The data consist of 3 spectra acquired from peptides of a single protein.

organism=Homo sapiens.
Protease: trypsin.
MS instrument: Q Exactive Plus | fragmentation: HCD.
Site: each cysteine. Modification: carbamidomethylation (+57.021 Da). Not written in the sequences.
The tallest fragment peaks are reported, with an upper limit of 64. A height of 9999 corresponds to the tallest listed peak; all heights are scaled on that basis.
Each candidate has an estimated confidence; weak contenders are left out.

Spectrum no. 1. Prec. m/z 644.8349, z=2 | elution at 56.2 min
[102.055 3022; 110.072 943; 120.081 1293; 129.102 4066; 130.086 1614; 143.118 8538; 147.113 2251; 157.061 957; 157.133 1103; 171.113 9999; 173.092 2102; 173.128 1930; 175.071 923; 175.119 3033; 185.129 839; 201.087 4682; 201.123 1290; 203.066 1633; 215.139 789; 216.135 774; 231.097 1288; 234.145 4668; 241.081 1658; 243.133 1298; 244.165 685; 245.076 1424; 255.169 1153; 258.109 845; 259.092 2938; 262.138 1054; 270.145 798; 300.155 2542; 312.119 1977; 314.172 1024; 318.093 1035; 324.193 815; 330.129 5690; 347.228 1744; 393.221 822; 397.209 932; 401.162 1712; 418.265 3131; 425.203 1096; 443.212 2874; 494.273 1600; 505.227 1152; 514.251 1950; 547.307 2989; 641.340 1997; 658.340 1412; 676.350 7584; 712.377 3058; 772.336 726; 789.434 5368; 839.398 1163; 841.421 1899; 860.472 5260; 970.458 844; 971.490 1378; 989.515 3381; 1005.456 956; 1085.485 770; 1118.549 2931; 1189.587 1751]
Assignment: VAEEAIEEAISK, probability 0.99
Ion assignments:
[102.055 3022 (imm(E)); 110.072 943 (unassigned); 120.081 1293 (unassigned); 129.102 4066 (y1-H2O); 130.086 1614 (y1-NH3); 143.118 8538 (a2); 147.113 2251 (y1); 157.061 957 (unassigned); 157.133 1103 (int(AI-CO)); 171.113 9999 (b2); 173.092 2102 (int(AE-CO)); 173.128 1930 (int(IS-CO)); 175.071 923 (unassigned); 175.119 3033 (unassigned); 185.129 839 (int(AI)); 201.087 4682 (int(AE)); 201.123 1290 (int(IS)); 203.066 1633 (unassigned); 215.139 789 (int(IE-CO)); 216.135 774 (y2-H2O); 231.097 1288 (int(EE-CO)); 234.145 4668 (y2); 241.081 1658 (int(EE-H2O)); 243.133 1298 (int(IE)); 244.165 685 (unassigned); 245.076 1424 (unassigned); 255.169 1153 (unassigned); 258.109 845 (unassigned); 259.092 2938 (int(EE)); 262.138 1054 (unassigned); 270.145 798 (unassigned); 300.155 2542 (b3); 312.119 1977 (int(AEE-H2O)); 314.172 1024 (int(EAI)); 318.093 1035 (unassigned); 324.193 815 (unassigned); 330.129 5690 (int(AEE)); 347.228 1744 (y3); 393.221 822 (unassigned); 397.209 932 (unassigned); 401.162 1712 (unassigned); 418.265 3131 (y4); 425.203 1096 (unassigned); 443.212 2874 (int(EEAI)); 494.273 1600 (unassigned); 505.227 1152 (unassigned); 514.251 1950 (unassigned); 547.307 2989 (y5); 641.340 1997 (unassigned); 658.340 1412 (y6-H2O); 676.350 7584 (y6); 712.377 3058 (unassigned); 772.336 726 (unassigned); 789.434 5368 (y7); 839.398 1163 (unassigned); 841.421 1899 (unassigned); 860.472 5260 (y8); 970.458 844 (unassigned); 971.490 1378 (unassigned); 989.515 3381 (y9); 1005.456 956 (unassigned); 1085.485 770 (unassigned); 1118.549 2931 (y10); 1189.587 1751 (y11)]

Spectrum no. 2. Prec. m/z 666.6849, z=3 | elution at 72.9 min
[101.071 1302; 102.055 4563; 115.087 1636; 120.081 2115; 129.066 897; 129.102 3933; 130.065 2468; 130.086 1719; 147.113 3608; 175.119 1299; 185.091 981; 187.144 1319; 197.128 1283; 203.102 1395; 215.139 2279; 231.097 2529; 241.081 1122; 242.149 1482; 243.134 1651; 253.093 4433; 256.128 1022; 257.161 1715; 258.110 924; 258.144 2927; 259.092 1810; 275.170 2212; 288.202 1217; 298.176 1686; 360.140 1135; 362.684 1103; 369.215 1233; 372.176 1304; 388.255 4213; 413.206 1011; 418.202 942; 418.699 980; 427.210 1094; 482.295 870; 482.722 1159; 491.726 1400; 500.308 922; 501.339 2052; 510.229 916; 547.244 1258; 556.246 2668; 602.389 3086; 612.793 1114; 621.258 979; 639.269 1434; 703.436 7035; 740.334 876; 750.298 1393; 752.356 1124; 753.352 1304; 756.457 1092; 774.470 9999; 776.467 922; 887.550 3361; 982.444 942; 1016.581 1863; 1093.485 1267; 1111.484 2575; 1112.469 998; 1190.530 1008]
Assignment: DHKEELTEELATTILQK, probability 0.99
Ion assignments:
[101.071 1302 (imm(Q)); 102.055 4563 (imm(E)); 115.087 1636 (unassigned); 120.081 2115 (unassigned); 129.066 897 (unassigned); 129.102 3933 (y1-H2O); 130.065 2468 (unassigned); 130.086 1719 (y1-NH3); 147.113 3608 (y1); 175.119 1299 (unassigned); 185.091 981 (int(TT-H2O)); 187.144 1319 (int(LT-CO)); 197.128 1283 (int(LT-H2O)); 203.102 1395 (int(TT)); 215.139 2279 (int(LT)); 231.097 2529 (int(TE)); 241.081 1122 (int(EE-H2O)); 242.149 1482 (int(LQ)); 243.134 1651 (int(EL)); 253.093 4433 (b2); 256.128 1022 (unassigned); 257.161 1715 (y2-H2O); 258.110 924 (unassigned); 258.144 2927 (y2-NH3); 259.092 1810 (int(EE)); 275.170 2212 (y2); 288.202 1217 (unassigned); 298.176 1686 (unassigned); 360.140 1135 (int(TEE)); 362.684 1103 (unassigned); 369.215 1233 (unassigned); 372.176 1304 (int(EEL)); 388.255 4213 (y3); 413.206 1011 (unassigned); 418.202 942 (b7-H2O²⁺); 418.699 980 (b7-NH3²⁺); 427.210 1094 (b7²⁺); 482.295 870 (unassigned); 482.722 1159 (b8-H2O²⁺); 491.726 1400 (b8²⁺); 500.308 922 (unassigned); 501.339 2052 (y4); 510.229 916 (b4); 547.244 1258 (b9-H2O²⁺); 556.246 2668 (b9²⁺); 602.389 3086 (y5); 612.793 1114 (b10²⁺); 621.258 979 (b5-H2O); 639.269 1434 (b5); 703.436 7035 (y6); 740.334 876 (unassigned); 750.298 1393 (unassigned); 752.356 1124 (b6); 753.352 1304 (unassigned); 756.457 1092 (y7-H2O); 774.470 9999 (y7); 776.467 922 (unassigned); 887.550 3361 (y8); 982.444 942 (b8); 1016.581 1863 (y9); 1093.485 1267 (b9-H2O); 1111.484 2575 (b9); 1112.469 998 (unassigned); 1190.530 1008 (unassigned)]

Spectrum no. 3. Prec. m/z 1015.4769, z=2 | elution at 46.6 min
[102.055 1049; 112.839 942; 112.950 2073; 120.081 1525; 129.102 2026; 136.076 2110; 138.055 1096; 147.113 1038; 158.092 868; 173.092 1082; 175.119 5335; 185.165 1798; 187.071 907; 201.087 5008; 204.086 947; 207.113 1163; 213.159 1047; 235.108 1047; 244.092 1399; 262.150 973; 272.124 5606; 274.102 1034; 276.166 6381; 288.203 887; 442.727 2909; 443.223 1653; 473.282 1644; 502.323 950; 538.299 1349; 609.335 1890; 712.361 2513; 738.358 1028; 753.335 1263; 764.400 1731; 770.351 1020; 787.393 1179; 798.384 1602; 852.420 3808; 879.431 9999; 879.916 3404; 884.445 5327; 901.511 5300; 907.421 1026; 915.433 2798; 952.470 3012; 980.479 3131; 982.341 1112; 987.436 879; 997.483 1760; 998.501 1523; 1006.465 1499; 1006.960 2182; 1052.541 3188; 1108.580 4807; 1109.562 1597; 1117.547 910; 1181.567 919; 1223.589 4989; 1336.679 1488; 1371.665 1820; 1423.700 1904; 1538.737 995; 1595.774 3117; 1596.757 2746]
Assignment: AEAYGDSLDKQNEASYLR, probability 0.99
Ion assignments:
[102.055 1049 (imm(E)); 112.839 942 (unassigned); 112.950 2073 (unassigned); 120.081 1525 (unassigned); 129.102 2026 (unassigned); 136.076 2110 (imm(Y)); 138.055 1096 (unassigned); 147.113 1038 (unassigned); 158.092 868 (y1-NH3); 173.092 1082 (a2); 175.119 5335 (y1); 185.165 1798 (unassigned); 187.071 907 (unassigned); 201.087 5008 (b2); 204.086 947 (unassigned); 207.113 1163 (int(AY-CO)); 213.159 1047 (unassigned); 235.108 1047 (int(AY)); 244.092 1399 (int(NE)); 262.150 973 (unassigned); 272.124 5606 (b3); 274.102 1034 (unassigned); 276.166 6381 (unassigned); 288.203 887 (y2); 442.727 2909 (unassigned); 443.223 1653 (unassigned); 473.282 1644 (unassigned); 502.323 950 (unassigned); 538.299 1349 (y4); 609.335 1890 (y5); 712.361 2513 (y12²⁺); 738.358 1028 (unassigned); 753.335 1263 (unassigned); 764.400 1731 (unassigned); 770.351 1020 (unassigned); 787.393 1179 (unassigned); 798.384 1602 (y14²⁺); 852.420 3808 (y7); 879.431 9999 (unassigned); 879.916 3404 (y15²⁺); 884.445 5327 (unassigned); 901.511 5300 (unassigned); 907.421 1026 (unassigned); 915.433 2798 (y16²⁺); 952.470 3012 (unassigned); 980.479 3131 (y8); 982.341 1112 (unassigned); 987.436 879 (unassigned); 997.483 1760 (unassigned); 998.501 1523 (unassigned); 1006.465 1499 (parent-H2O²⁺); 1006.960 2182 (parent-NH3²⁺); 1052.541 3188 (unassigned); 1108.580 4807 (y9); 1109.562 1597 (unassigned); 1117.547 910 (unassigned); 1181.567 919 (unassigned); 1223.589 4989 (y10); 1336.679 1488 (y11); 1371.665 1820 (unassigned); 1423.700 1904 (y12); 1538.737 995 (y13); 1595.774 3117 (y14); 1596.757 2746 (unassigned)]

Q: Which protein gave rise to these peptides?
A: Rab effector MyRIP (MYRIP, Q8NFW9).

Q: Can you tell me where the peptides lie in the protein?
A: VAEEAIEEAISK (197-208), AEAYGDSLDKQNEASYLR (209-226), DHKEELTEELATTILQK (227-243).

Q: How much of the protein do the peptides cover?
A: The covered part amounts to 47 of 859 residues (5%).